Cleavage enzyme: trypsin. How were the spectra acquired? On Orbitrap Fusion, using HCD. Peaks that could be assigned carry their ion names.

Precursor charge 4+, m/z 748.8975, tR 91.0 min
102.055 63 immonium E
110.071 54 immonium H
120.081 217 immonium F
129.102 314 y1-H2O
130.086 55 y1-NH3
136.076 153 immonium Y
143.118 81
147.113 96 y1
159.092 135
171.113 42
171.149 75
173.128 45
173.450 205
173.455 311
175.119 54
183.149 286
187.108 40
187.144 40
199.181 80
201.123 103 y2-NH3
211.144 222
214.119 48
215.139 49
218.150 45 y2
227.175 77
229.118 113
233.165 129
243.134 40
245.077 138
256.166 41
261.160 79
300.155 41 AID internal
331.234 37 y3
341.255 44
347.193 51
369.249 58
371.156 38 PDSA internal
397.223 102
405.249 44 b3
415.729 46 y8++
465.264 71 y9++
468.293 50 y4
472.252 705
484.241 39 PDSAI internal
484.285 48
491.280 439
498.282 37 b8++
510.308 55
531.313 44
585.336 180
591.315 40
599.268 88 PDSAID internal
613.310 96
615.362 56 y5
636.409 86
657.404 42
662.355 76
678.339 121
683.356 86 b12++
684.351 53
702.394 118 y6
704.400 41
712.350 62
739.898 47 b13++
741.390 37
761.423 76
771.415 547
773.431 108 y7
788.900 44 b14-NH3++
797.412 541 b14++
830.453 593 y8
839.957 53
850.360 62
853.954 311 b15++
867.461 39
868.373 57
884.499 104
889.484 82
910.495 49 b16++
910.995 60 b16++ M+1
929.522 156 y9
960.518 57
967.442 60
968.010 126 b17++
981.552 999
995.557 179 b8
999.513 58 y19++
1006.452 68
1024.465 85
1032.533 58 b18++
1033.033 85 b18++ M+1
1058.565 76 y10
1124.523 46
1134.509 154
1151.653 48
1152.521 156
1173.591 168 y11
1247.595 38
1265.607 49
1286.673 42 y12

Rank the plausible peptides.
KYISDKFLPDSAIDLIDEVGASFHLAK (0.99)

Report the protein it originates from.
Chaperone protein ClpB (clpA, A0AA86DYQ5, Sulfurospirillum multivorans), residues 376 to 402.